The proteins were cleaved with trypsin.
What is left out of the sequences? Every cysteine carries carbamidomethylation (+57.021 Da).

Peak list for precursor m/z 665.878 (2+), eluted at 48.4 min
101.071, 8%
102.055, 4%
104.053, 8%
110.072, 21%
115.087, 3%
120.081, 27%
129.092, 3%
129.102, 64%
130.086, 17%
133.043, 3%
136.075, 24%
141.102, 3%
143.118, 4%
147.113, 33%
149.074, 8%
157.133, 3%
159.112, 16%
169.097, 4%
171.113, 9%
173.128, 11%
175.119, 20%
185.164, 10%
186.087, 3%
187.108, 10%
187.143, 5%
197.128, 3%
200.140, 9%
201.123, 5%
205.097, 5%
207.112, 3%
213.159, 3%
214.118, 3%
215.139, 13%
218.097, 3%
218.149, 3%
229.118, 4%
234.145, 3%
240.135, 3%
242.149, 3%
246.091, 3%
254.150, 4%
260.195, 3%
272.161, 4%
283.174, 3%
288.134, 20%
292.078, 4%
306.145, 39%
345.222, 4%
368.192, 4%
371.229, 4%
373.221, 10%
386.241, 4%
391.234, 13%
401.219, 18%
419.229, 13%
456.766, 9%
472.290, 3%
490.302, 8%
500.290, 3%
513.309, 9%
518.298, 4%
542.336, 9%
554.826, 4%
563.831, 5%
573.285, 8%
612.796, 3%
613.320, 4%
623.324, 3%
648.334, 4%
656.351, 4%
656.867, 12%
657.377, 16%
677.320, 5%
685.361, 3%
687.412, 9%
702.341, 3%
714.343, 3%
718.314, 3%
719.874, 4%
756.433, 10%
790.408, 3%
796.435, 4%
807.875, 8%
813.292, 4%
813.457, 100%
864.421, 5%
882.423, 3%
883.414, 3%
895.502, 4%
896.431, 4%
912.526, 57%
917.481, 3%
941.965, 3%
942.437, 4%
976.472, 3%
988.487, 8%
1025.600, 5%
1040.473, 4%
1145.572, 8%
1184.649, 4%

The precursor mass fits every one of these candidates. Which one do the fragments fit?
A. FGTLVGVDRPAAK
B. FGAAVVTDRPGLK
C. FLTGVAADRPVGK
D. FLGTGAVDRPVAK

A, namely FGTLVGVDRPAAK. b and y ions that find a matching peak: 17 for A, 6 for B, 7 for C and 7 for D.

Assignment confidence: 0.99
Marked peaks: 813.457 [y8], 129.102 [y1-H2O], 912.526 [y9], 306.145 [b3], 147.113 [y1], 120.081 [imm F], 288.134 [b3-H2O], 401.219 [b4-H2O], 130.086 [y1-NH3], 657.377 [y6], 419.229 [b4], 391.234 [a4], 215.139 [int TL], 656.867 [parent-H2O++], 756.433 [y7], 185.164 [int LV-CO], 542.336 [y5], 513.309 [y10++], 456.766 [y9++], 200.140 [y2-H2O], 490.302 [a5], 201.123 [y2-NH3], 563.831 [y11++], 1025.600 [y10], 205.097 [b2], 187.143 [int TL-CO], 169.097 [int PA], 272.161 [y3-NH3], 1184.649 [b12], 371.229 [int GTLV], 518.298 [b5], 796.435 [y8-NH3], 386.241 [y4], 895.502 [y9-NH3], 554.826 [y11-H2O++], 218.149 [y2], 500.290 [b5-H2O], 197.128 [int TL-H2O], 213.159 [int LV], 141.102 [int PA-CO], 240.135 [int PAA]